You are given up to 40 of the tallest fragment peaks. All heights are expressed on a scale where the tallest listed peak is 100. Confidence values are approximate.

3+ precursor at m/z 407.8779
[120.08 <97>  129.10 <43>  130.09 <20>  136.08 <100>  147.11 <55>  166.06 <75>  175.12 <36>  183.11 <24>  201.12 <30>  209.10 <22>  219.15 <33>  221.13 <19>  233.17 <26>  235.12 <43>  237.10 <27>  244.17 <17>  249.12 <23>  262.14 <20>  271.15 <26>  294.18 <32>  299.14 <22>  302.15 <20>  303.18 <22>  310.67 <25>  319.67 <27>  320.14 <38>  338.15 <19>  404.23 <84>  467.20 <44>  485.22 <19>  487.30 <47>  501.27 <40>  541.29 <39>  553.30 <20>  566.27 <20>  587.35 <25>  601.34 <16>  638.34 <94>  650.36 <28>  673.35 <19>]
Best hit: (+27.99)-HATFVPHTAGR, 80% or HAT(+27.99)FVPHTAGR, 5%
Localization is not certain.
Ions assigned for the first candidate: 120.08 -> immonium F | 638.34 -> y6 | 404.23 -> y4 | 166.06 -> b1 | 467.20 -> b4-18 | 235.12 -> PH internal | 541.29 -> y5 | 320.14 -> b3-18 | 175.12 -> y1 | 319.67 -> y6^2+ | 237.10 -> b2 | 271.15 -> y5^2+ | 310.67 -> y6-18^2+ | 249.12 -> TF internal | 209.10 -> a2 | 303.18 -> y3 | 262.14 -> y5-18^2+ | 566.27 -> b5-18 | 485.22 -> b4 | 221.13 -> TF-28 internal | 338.15 -> b3

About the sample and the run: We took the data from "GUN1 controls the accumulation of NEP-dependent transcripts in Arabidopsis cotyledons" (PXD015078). organism=Arabidopsis thaliana. Proteins were digested with trypsin. The mass spectrometer used for acquisition was Q Exactive.